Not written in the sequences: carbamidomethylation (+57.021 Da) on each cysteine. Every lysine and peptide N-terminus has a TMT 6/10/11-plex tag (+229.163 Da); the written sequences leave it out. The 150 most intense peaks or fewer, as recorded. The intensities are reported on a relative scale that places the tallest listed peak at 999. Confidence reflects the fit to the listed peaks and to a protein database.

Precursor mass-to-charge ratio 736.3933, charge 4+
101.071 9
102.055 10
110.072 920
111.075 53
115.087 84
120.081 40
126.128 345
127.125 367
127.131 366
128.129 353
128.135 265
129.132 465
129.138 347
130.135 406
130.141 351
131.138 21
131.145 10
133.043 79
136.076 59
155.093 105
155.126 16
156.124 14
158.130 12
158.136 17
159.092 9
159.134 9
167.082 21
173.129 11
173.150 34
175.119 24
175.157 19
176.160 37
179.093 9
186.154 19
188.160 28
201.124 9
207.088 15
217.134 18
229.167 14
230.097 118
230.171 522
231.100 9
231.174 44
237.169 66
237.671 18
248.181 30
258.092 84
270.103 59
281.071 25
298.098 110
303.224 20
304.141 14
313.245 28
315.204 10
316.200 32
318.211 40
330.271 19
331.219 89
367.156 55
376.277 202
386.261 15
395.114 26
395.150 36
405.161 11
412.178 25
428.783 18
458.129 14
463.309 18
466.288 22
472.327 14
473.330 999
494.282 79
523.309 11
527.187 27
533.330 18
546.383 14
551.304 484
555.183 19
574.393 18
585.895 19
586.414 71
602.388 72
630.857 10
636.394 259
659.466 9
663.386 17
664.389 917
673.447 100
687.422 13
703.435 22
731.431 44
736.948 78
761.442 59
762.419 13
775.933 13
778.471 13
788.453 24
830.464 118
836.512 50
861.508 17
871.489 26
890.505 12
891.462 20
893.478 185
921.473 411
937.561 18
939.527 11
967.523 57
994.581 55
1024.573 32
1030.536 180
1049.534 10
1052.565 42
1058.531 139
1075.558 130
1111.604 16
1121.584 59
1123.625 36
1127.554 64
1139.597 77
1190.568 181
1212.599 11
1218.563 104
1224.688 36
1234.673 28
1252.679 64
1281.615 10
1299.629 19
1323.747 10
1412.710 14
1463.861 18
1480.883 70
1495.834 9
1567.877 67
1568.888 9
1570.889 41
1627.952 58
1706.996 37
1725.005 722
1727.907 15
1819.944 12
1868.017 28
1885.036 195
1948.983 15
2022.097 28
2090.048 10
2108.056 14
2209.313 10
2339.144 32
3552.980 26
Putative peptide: TYGLPCHCPFKEGTYSLPK
ID confidence: 0.99
Mods: only the fixed ones
Molecular formula: C126[13C]12H211N28[15N]3O35S2
Monoisotopic mass: 2941.5439 Da
Error: +0.1 ppm
Share of listed intensity explained: 84%
Bond coverage: 18 of 18
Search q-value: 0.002
Protein: Ganglioside GM2 activator (GM2A, P17900)
Position in protein: 131-149
Protein's organism: Homo sapiens
Residues the ladder does not order: none
Marked peaks:
102.055  Imm-E
110.072  Imm-H
111.075  Imm-H M+1
120.081  Imm-F
126.128  reporter ion
127.125  reporter ion
127.131  reporter ion
128.129  reporter ion
128.135  reporter ion
129.132  reporter ion
129.138  reporter ion
130.135  reporter ion
130.141  reporter ion
131.138  reporter ion
131.145  reporter ion
133.043  Imm-C(cam)
136.076  Imm-Y
173.129  internal-SL-CO
201.124  internal-SL
230.097  internal-PC-CO
230.171  intact tag
231.100  internal-PC-CO M+1
231.174  intact tag M+1
237.169  y2^2
237.671  y2^2 M+1
258.092  internal-PC
270.103  internal-CH-CO
298.098  internal-CH
303.224  a1
331.219  b1
376.277  y1
395.150  internal-PCH
405.161  internal-CPF
458.129  internal-CHC
466.288  a2
473.330  y2
494.282  b2
523.309  a3
551.304  b3
555.183  internal-PCHC
586.414  y3
602.388  internal-PFK
636.394  a4
664.389  b4
673.447  y4
731.431  internal-PFKE
761.442  b5
762.419  internal-CPFK
788.453  internal-PFKEG
836.512  y5
893.478  a6
921.473  b6
937.561  y6
994.581  y7
1030.536  a7
1058.531  b7
1123.625  y8
1190.568  a8
1218.563  b8
1463.861  y9-NH3
1480.883  y9
1627.952  y10
1706.996  y11-H2O
1725.005  y11
1819.944  b11
1868.017  y12-NH3
1885.036  y12
1948.983  b12
2022.097  y13
2090.048  b14-NH3
2339.144  b16-H2O

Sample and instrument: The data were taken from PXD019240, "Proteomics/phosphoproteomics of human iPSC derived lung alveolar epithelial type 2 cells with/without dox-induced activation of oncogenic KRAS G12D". This sample is of Homo sapiens origin. Conditions of this sample: strain: iPSC line with NKX2-1 GFP and SFTPC tdTomato reporters; material: iPSC-derived alveolar epithelial type 2 cells; genotype: doxycycline-inducible KRAS G12D in AAVS1; extract: whole proteome; tmt mix: doxycycline vs vehicle. Cleaved with trypsin. Data were collected on Q Exactive HF-X. Peaks come from MaxQuant's processed lists, in which most multiply charged fragments are given as 1+.